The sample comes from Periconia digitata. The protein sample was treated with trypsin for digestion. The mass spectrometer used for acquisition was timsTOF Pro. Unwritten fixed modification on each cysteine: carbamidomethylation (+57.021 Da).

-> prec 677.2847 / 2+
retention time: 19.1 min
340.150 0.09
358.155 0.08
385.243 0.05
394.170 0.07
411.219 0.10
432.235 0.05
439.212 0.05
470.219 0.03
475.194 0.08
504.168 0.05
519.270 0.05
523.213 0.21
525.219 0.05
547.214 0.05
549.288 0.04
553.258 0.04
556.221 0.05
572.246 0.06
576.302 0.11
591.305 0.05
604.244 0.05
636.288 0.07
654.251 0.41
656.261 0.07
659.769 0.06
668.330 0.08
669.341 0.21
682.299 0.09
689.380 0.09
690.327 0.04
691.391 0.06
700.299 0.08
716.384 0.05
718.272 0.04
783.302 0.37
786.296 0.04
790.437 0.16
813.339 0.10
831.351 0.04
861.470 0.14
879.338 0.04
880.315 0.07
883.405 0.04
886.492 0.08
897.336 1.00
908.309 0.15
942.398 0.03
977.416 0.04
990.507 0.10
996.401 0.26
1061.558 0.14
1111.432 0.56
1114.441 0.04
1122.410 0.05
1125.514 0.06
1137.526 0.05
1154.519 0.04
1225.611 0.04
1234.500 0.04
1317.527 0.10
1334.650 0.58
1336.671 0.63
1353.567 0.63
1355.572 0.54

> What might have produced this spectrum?
- ELDVNEMECSK: 0.99

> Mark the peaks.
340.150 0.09 b3-H2O
358.155 0.08 b3
385.243 0.05 ?
394.170 0.07 y3
411.219 0.10 ?
432.235 0.05 ?
439.212 0.05 b4-H2O
470.219 0.03 ?
475.194 0.08 ?
504.168 0.05 internal-NEME
519.270 0.05 ?
523.213 0.21 y4
525.219 0.05 ?
547.214 0.05 y9-H2O^2
549.288 0.04 ?
553.258 0.04 b5-H2O
556.221 0.05 y9^2
572.246 0.06 ?
576.302 0.11 ?
591.305 0.05 ?
604.244 0.05 y10-NH3^2
636.288 0.07 ?
654.251 0.41 y5
656.261 0.07 ?
659.769 0.06 ?
668.330 0.08 ?
669.341 0.21 ?
682.299 0.09 b6-H2O
689.380 0.09 ?
690.327 0.04 ?
691.391 0.06 ?
700.299 0.08 b6
716.384 0.05 ?
718.272 0.04 ?
783.302 0.37 y6
786.296 0.04 ?
790.437 0.16 ?
813.339 0.10 b7-H2O
831.351 0.04 b7
861.470 0.14 ?
879.338 0.04 y7-H2O
880.315 0.07 y7-NH3
883.405 0.04 ?
886.492 0.08 ?
897.336 1.00 y7
908.309 0.15 ?
942.398 0.03 b8-H2O
977.416 0.04 ?
990.507 0.10 ?
996.401 0.26 y8
1061.558 0.14 ?
1111.432 0.56 y9
1114.441 0.04 ?
1122.410 0.05 ?
1125.514 0.06 ?
1137.526 0.05 ?
1154.519 0.04 ?
1225.611 0.04 ?
1234.500 0.04 ?
1317.527 0.10 ?
1334.650 0.58 ?
1336.671 0.63 ?
1353.567 0.63 ?
1355.572 0.54 ?

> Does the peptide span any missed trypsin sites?
No.

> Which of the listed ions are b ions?
b3, b6 and b7.

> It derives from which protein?
Chromatin-remodeling ATPase INO80 (PDIGIT_LOCUS6407, A0A9W4UCV8), residues 343 to 353.